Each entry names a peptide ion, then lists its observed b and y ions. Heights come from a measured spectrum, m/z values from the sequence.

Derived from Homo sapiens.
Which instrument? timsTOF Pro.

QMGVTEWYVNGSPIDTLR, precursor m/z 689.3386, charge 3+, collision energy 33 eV
<pre>
260.11;42 [b2]
317.13;46 [b3]
357.71;67 [y6^2+]
389.25;46 [y3]
401.23;50 [y7^2+]
416.20;13 [b4]
504.28;37 [y4]
517.24;35 [b5]
617.36;36 [y5]
646.29;93 [b6]
714.41;62 [y6]
801.45;84 [y7]
832.37;15 [b7]
858.47;30 [y8]
972.51;100 [y9]
995.43;15 [b8]
1071.58;19 [y10]
</pre>

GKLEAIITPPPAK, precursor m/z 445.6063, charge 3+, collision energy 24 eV
<pre>
315.20;59 [y3]
412.26;49 [y4]
428.25;46 [b4]
509.31;100 [y5]
610.36;15 [y6]
612.37;42 [b6]
725.46;49 [b7]
826.50;56 [b8]
1020.61;46 [b10]
</pre>

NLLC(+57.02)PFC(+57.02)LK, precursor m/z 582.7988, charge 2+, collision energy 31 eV
<pre>
420.23;81 [y3]
567.30;55 [y4]
664.35;100 [y5]
824.38;72 [y6]
937.46;92 [y7]
</pre>

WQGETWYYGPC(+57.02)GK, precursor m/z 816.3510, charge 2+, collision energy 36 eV
<pre>
315.15;29 [b2]
364.16;38 [y3]
372.17;18 [b3]
461.22;19 [y4]
501.21;22 [b4]
518.24;100 [y5]
602.26;14 [b5]
681.30;74 [y6]
788.34;14 [b6]
844.37;27 [y7]
951.40;12 [b7]
1030.45;16 [y8]
1114.46;11 [b8]
1131.49;24 [y9]
1171.48;11 [b9]
1260.54;23 [y10]
1317.56;12 [y11]
1445.62;17 [y12]
</pre>

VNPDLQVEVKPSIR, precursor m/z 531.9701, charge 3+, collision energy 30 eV
<pre>
288.20;48 [y2]
350.23;53 [y6^2+]
375.24;27 [y3]
414.75;80 [y7^2+]
426.20;37 [b4]
464.28;48 [y8^2+]
472.29;100 [y4]
539.28;30 [b5]
584.86;54 [y10^2+]
600.38;49 [y5]
642.37;61 [y11^2+]
667.34;78 [b6]
690.90;25 [y12^2+]
699.45;34 [y6]
710.40;89 [b13^2+]
747.92;62 [y13^2+]
828.49;28 [y7]
895.45;37 [b8]
927.56;49 [y8]
1055.62;56 [y9]
1168.70;66 [y10]
1283.73;22 [y11]
</pre>

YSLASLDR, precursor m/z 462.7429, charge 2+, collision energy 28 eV
<pre>
251.10;49 [b2]
364.19;27 [b3]
403.23;21 [y3]
435.22;40 [b4]
490.26;30 [y4]
561.30;76 [y5]
674.38;51 [y6]
750.37;21 [b7]
761.42;100 [y7]
</pre>

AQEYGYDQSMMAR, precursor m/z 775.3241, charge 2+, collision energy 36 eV
<pre>
200.10;60 [b2]
329.15;98 [b3]
377.20;47 [y3]
492.21;60 [b4]
595.27;100 [y5]
723.33;47 [y6]
838.35;84 [y7]
1001.42;40 [y8]
1042.41;39 [b9]
1058.44;28 [y9]
1221.50;66 [y10]
1350.55;56 [y11]
</pre>

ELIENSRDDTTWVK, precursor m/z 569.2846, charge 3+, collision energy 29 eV
<pre>
267.16;71 [y4^2+]
432.26;35 [y3]
533.31;44 [y4]
554.28;100 [y9^2+]
611.30;98 [y10^2+]
634.36;35 [y5]
675.82;83 [y11^2+]
732.36;77 [y12^2+]
788.90;42 [y13^2+]
864.41;17 [y7]
</pre>

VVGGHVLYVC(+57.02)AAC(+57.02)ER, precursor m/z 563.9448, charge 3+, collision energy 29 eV
<pre>
383.65;78 [y6^2+]
450.25;60 [b5]
535.23;43 [y4]
549.31;25 [b6]
606.27;100 [y5]
662.40;49 [b7]
766.30;56 [y6]
795.88;79 [y14^2+]
825.46;35 [b8]
865.37;50 [y7]
924.53;61 [b9]
1028.43;42 [y8]
</pre>

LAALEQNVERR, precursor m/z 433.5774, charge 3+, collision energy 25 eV
<pre>
256.17;27 [b3]
331.22;22 [y2]
401.22;22 [y6^2+]
460.26;20 [y3]
465.74;25 [y7^2+]
522.28;61 [y8^2+]
557.80;99 [y9^2+]
559.33;16 [y4]
593.32;100 [y10^2+]
673.37;20 [y5]
801.43;18 [y6]
930.48;18 [y7]
</pre>

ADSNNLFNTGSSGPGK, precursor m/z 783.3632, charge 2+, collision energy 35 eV
<pre>
358.21;98 [y4]
615.27;40 [b6]
762.34;98 [b7]
804.38;100 [y9]
951.45;33 [y10]
</pre>

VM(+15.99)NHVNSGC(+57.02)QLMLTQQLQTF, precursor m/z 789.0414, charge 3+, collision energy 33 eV
<pre>
395.19;54 [y3]
572.24;100 [b10^2+]
597.28;81 [b5]
628.78;10 [b11^2+]
798.36;25 [b7]
801.37;90 [b14^2+]
865.44;75 [y7]
985.97;63 [b17^2+]
1015.41;61 [b9]
1143.47;49 [b10]
1256.55;47 [b11]
</pre>

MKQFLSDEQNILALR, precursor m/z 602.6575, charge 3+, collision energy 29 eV
<pre>
359.24;52 [y3]
388.20;24 [b3]
472.32;100 [y4]
535.27;55 [b4]
554.26;42 [b9^2+]
585.41;22 [y5]
611.28;41 [b10^2+]
648.35;33 [b5]
699.45;49 [y6]
735.39;16 [b6]
759.88;33 [b13^2+]
827.51;24 [y7]
850.41;20 [b7]
956.55;22 [y8]
979.46;17 [b8]
1107.51;20 [b9]
1221.56;23 [b10]
</pre>

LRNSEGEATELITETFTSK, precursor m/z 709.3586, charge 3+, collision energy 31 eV
<pre>
429.21;74 [b8^2+]
463.75;100 [y8^2+]
471.27;37 [b4]
482.26;58 [y4]
544.25;40 [b10^2+]
583.31;50 [y5]
600.31;60 [b5]
600.80;65 [b11^2+]
635.33;43 [y11^2+]
657.33;15 [b6]
657.34;43 [b12^2+]
707.86;95 [b13^2+]
712.35;60 [y6]
772.38;38 [b14^2+]
786.37;73 [b7]
813.40;84 [y7]
857.41;41 [b8]
896.44;67 [b16^2+]
926.48;57 [y8]
1039.57;78 [y9]
1087.50;29 [b10]
1200.59;63 [b11]
1313.67;25 [b12]
</pre>